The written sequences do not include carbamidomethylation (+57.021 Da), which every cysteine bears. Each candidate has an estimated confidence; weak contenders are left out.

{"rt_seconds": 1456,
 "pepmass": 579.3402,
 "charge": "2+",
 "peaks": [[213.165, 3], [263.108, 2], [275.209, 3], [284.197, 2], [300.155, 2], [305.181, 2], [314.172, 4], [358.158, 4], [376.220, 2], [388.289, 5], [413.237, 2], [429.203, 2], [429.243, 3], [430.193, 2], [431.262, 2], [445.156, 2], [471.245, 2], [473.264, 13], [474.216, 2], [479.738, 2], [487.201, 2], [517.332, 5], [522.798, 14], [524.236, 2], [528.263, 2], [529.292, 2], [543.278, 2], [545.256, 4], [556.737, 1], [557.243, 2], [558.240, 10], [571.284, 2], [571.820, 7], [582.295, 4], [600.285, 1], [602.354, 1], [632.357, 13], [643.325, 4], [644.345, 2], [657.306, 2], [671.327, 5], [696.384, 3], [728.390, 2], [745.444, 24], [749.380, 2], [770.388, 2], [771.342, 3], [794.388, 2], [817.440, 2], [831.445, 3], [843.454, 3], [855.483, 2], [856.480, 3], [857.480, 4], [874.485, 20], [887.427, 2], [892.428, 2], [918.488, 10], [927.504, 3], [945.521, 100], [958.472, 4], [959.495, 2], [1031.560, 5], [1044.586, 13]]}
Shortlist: {"IVAEVEEIKK": "favoured, 75%", "IVAEVEELKK": "outside chance, 25%"}
I/L variants: identical fragment masses.
Neutral mass: 1156.666 Da
Peaks accounted for (first sequence): 945.521 y8 | 745.444 y6 | 874.485 y7 | 522.798 y9^2+ | 473.264 y8^2+ | 1044.586 y9 | 517.332 y4 | 388.289 y3 | 358.158 int. EVE | 856.480 y7-18 | 927.504 y8-18 | 275.209 y2 | 300.155 int. VAE | 770.388 b7 | 487.201 int. EVEE | 284.197 b3 | 471.245 int. VEEI | 413.237 b4

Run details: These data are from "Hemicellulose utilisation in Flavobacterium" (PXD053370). Source species: Flavobacterium sp. F52. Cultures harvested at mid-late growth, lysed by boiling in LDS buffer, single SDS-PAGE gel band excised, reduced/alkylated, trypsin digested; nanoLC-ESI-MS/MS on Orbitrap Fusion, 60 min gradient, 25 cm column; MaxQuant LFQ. Sample conditions: material: whole cells; medium: minimal A medium with glucose. The digesting enzyme was trypsin. The mass spectrometer used for acquisition was Orbitrap Fusion.